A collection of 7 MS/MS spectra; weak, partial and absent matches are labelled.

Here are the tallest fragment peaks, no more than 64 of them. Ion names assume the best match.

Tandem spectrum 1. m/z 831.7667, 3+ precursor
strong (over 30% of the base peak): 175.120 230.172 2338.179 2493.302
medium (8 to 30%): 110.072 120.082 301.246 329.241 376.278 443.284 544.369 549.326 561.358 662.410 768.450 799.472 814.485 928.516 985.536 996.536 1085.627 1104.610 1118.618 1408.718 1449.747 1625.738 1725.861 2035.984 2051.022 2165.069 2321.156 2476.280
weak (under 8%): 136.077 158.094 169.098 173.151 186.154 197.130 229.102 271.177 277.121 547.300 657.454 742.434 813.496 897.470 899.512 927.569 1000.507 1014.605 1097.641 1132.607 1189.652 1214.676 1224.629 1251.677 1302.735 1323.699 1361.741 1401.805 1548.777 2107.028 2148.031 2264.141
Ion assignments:
precursor+ 2493.302
intact tag 230.172
y1+ 175.120
y16+ 1725.861
imm. F 120.082
y20+ 2165.069
b5+ 768.450
y19+ 2051.022
b2+ 443.284
b1+ 329.241
a1+ 301.246
y11++ 549.326
b17+ 2035.984
b18+ 2107.028
y11+ 1097.641
y8+ 813.496
y1-NH3+ 158.094
y20-NH3+ 2148.031
y2-NH3+ 271.177
Sequences that fit:
#1 (+229.16)-VNPIDFENSEGNLGLANAVLR with a sodium ion in place of a proton (+21.982 Da); the site is not settled (prob. 40%)

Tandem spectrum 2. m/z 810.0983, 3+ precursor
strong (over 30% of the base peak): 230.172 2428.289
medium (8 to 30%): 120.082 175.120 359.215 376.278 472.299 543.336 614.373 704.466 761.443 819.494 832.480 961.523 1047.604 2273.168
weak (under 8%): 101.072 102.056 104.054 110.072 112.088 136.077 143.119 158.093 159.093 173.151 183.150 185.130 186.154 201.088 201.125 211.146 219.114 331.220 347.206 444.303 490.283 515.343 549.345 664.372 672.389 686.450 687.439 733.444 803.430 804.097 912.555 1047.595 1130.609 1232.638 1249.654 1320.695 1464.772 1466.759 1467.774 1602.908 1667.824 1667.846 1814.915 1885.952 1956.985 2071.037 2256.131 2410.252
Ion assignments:
precursor+ 2428.289
intact tag 230.172
imm. F 120.082
y4+ 704.466
y5+ 819.494
b4+ 614.373
b1+ 359.215
y1+ 376.278
b3+ 543.336
b7+ 961.523
b5+ 761.443
b6+ 832.480
b2+ 472.299
a1+ 331.220
y11+ 1467.774
y15+ 1885.952
y9+ 1249.654
imm. E 102.056
y10+ 1320.695
y14+ 1814.915
a2+ 444.303
internal AF 219.114
internal LA 185.130
y7+ 1047.595
a3+ 515.343
internal AQ(+0.98) 201.088
y16+ 1956.985
y13+ 1667.846
y9-NH3+ 1232.638
precursor-H2O+++ 804.097
a5+ 733.444
y4-H2O+ 686.450
y4-NH3+ 687.439
imm. R-NH3 112.088
Sequences that fit:
#1 (+229.16)-ELAAFAQ(+0.98)FASDLDDATRK(+229.16) (prob. 99%)
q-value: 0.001 | Source protein: ATP synthase subunit alpha (atpA, Q0K5M5) | Order not fixed by the main ion series: S10-D11, L12-D13, A15-R17

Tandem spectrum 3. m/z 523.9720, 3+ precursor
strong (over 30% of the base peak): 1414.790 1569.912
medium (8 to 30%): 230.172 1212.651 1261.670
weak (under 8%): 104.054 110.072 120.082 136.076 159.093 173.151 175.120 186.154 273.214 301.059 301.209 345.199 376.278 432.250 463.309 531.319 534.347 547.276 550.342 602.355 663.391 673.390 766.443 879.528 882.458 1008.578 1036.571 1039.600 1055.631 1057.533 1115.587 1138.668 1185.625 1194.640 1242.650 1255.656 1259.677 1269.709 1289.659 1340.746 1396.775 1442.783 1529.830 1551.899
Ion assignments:
precursor+ 1569.912
intact tag 230.172
y1+ 376.278
a8+ 1008.578
b8+ 1036.571
y3+ 534.347
y10+ 1269.709
b5+ 673.390
b1+ 301.209
y2+ 463.309
b4+ 602.355
y9+ 1138.668
b2+ 432.250
y8+ 1039.600
a1+ 273.214
b10+ 1194.640
b3+ 531.319
imm. M 104.054
Sequences that fit:
#1 (+229.16)-AMVAAVLEASK(+229.16) and a sodium ion in place of a proton (+21.982 Da), position not fixed by the fragments (prob. 40%)

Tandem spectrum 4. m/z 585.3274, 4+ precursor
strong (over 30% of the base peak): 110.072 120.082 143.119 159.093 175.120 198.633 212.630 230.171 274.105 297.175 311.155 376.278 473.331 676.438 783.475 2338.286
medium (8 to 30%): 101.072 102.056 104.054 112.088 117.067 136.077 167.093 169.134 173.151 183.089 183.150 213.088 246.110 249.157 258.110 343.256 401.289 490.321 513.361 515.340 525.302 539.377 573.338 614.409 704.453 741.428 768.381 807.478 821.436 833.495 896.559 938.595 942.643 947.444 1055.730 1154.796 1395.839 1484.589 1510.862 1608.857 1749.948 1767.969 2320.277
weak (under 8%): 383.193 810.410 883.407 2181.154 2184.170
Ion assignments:
intact tag 230.171
y2+ 473.331
y1+ 376.278
precursor+ 2338.286
imm. E 102.056
b4+ 942.643
b1+ 343.256
b6+ 1154.796
b5+ 1055.730
Sequences that fit:
#1 (+229.16)-IK(+229.16)LELVGEDDAADPK(+229.16) + a potassium ion in place of a proton (+37.956 Da) (site open) (prob. 40%)

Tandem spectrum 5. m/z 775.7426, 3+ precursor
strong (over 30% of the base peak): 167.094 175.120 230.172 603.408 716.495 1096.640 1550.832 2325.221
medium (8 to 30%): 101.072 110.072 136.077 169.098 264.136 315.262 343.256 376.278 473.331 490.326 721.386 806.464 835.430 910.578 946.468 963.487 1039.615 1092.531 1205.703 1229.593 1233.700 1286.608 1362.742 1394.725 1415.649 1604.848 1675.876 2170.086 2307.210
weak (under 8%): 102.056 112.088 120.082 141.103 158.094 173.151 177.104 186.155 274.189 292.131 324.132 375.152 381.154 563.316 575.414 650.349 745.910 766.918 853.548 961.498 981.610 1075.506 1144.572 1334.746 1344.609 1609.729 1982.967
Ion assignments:
intact tag 230.172
precursor+ 2325.221
b4+ 716.495
y1+ 175.120
b7+ 1096.640
b3+ 603.408
y10+ 1092.531
y9+ 963.487
imm. H 110.072
b1+ 343.256
b2+ 490.326
b5+ 910.578
a8+ 1205.703
b9+ 1362.742
b8+ 1233.700
y11+ 1229.593
y8+ 835.430
a1+ 315.262
y13+ 1415.649
b12+ 1675.876
b11+ 1604.848
y7+ 721.386
imm. Q 101.072
y9-NH3+ 946.468
internal ADH 324.132
y1-NH3+ 158.094
y6+ 650.349
imm. F 120.082
y12+ 1344.609
imm. R-NH3 112.088
y14+ 1609.729
y2+ 274.189
internal H(+57.02)AD 381.154
a9+ 1334.746
y17+ 1982.967
b10++ 745.910
y10-NH3+ 1075.506
b6+ 981.610
a3+ 575.414
imm. E 102.056
y5+ 563.316
Sequences that fit:
#1 (+229.16)-IFILH(+57.02)ADHEQNASTSTVR (prob. 90%)
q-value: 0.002 | Source protein: Citrate synthase (cisY, Q0K8G2) | Order not fixed by the main ion series: T14-T16

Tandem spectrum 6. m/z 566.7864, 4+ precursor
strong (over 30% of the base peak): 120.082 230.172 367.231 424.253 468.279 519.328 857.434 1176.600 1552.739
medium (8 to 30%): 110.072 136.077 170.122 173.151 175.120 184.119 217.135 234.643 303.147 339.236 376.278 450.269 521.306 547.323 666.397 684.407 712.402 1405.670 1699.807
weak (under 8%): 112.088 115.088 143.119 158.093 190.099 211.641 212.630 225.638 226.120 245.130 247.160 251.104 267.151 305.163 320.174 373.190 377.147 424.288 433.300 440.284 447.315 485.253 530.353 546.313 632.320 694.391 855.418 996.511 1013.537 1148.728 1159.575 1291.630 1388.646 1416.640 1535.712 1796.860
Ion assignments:
y8+ 1176.600
imm. F 120.082
y6+ 857.434
intact tag 230.172
b1+ 367.231
y11+ 1552.739
b2+ 468.279
y1+ 175.120
imm. Y 136.077
y10+ 1405.670
internal PF-CO 217.135
y12+ 1699.807
a4+ 684.407
b1++ 184.119
b4+ 712.402
b2-H2O+ 450.269
a1+ 339.236
imm. H 110.072
b3-H2O+ 547.323
b2++ 234.643
y9+ 1291.630
y2-NH3+ 305.163
y7-NH3+ 996.511
y10-NH3+ 1388.646
y13+ 1796.860
imm. R-NH3 112.088
internal PF 245.130
y1-NH3+ 158.093
y8-NH3+ 1159.575
a2+ 440.284
y11-NH3+ 1535.712
internal PQ 226.120
internal YR 320.174
b4-H2O+ 694.391
b2-H2O++ 225.638
y4+ 632.320
y7+ 1013.537
internal PQF 373.190
internal FNN(+0.98) 377.147
y3+ 485.253
Sequences that fit:
#1 (+229.16)-HTPFFNN(+0.98)YRPQFYFR (prob. 98%)
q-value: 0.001 | Source protein: Elongation factor Tu (tuf1, Q0K5Z9) | Order not fixed by the main ion series: P10-Q11, Y13-F14

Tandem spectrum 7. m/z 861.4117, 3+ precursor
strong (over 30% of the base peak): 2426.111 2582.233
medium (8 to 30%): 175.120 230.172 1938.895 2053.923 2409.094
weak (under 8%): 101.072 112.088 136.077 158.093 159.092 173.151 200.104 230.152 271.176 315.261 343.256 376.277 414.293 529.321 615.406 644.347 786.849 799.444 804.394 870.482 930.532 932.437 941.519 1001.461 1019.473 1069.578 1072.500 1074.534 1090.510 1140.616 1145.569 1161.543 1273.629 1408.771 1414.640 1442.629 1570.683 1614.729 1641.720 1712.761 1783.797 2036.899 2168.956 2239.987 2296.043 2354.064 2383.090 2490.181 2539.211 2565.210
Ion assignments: nothing assigned
Sequences that fit: unidentified

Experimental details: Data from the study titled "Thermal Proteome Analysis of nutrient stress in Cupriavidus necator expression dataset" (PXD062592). The biological source of the sample is Cupriavidus necator H16. The study examines how Cupriavidus necator H16 responds to nitrogen limitation, which induces PHA bioplastic production. Cells were grown 48 h in minimal gluconate medium with full or limited ammonium. They were compared by expression proteomics and by TMT-labelled thermal proteome profiling of intact cells across a heat gradient. Proteolysis was carried out with trypsin. Measured on Q Exactive. Charge deconvolution was applied to those fragments whose charge was readable.